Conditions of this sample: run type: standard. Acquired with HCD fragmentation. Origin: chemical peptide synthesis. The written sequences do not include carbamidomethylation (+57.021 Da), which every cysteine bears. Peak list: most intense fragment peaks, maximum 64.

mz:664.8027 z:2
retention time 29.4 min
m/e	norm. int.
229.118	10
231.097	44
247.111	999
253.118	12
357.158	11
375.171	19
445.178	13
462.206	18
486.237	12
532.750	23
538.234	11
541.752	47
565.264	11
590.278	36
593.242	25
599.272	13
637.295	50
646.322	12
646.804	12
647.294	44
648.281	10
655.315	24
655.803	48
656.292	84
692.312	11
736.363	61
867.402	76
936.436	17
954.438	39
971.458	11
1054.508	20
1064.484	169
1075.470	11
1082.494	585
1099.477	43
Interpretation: VEDHGVVMSQPM (confidence 0.99)
Formula: C55H89N15O19S2
Calculated monoisotopic mass: 1327.5901 Da
Mass error: +0.6 ppm
Intensity explained: 88%
Backbone bonds with an ion: 7 of 11
Order not fixed by the main ion series: V1-E2, D3-V6
Ions assigned:
247.111 y2
375.171 y3
462.206 y4
593.242 y5
692.312 y6
229.118 b2
637.295 b6
736.363 b7
867.402 b8
954.438 b9
1082.494 b10
541.752 b10^2
590.278 b11^2
357.158 y3-18
445.178 y4-17
1064.484 b10-18
532.750 b10-18^2
655.803 prec-18^2
656.292 prec-17^2